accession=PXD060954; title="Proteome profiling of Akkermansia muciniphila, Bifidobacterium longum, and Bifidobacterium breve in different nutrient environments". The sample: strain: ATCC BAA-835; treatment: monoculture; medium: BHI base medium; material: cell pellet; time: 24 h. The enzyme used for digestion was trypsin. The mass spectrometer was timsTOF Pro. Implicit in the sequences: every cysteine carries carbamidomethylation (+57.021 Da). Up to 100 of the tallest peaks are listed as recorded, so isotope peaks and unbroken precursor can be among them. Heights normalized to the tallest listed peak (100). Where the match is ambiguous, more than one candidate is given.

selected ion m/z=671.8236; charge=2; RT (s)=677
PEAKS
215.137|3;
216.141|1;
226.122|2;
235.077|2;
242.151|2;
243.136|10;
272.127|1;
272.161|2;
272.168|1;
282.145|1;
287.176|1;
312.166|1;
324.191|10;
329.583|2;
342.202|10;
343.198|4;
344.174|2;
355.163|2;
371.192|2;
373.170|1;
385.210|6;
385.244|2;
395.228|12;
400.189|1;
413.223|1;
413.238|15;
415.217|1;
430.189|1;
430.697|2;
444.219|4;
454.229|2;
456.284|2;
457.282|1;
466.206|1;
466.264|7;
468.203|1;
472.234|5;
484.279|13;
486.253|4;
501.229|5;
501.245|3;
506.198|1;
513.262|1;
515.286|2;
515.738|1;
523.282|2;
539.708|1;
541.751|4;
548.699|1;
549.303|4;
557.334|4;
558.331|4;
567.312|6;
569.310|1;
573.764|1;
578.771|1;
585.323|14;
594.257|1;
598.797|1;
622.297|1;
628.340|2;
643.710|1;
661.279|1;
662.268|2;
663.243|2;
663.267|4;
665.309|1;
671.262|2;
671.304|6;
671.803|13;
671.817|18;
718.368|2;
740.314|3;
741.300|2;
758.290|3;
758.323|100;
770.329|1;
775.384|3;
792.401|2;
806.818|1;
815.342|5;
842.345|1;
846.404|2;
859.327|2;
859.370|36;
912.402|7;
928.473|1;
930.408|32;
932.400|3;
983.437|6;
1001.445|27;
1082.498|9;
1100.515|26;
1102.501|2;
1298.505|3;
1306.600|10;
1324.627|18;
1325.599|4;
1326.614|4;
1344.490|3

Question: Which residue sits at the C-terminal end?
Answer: R, that is, arginine.

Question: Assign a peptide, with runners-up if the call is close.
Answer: EIVAATPCGPDGR
Probability: 99%
Other possibilities: nothing close

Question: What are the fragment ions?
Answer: a2 215.137, internal-VAA 242.151, b2 243.136, b3-H2O 324.191, b3 342.202, internal-VAAT 343.198, a4 385.244, b4-H2O 395.228, b4 413.238, y8++ 430.189, y4 444.219, a5 456.284, b5-H2O 466.264, b5 484.279, y10++ 501.229, y5 501.245, y11-H2O++ 541.751, b6-H2O 567.312, b6 585.323, y7-H2O 740.314, y7-NH3 741.300, y7 758.323, y8-NH3 842.345, y8 859.370, y9-H2O 912.402, y9 930.408, y10-H2O 983.437, y10 1001.445, y11-H2O 1082.498, y11 1100.515

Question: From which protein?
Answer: Histidinol dehydrogenase (Amuc_1714, B2UMH6), residues 154 to 166.

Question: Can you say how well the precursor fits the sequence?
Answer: We calculate m/z 671.8246, so the error is -1.5 ppm.

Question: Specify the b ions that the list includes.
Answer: b2, b3, b4, b5 and b6.

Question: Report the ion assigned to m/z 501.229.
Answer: Ion: y10++. m/z: 501.229. Corresponds to the last 10 residues (AATPCGPDGR), charge 2+.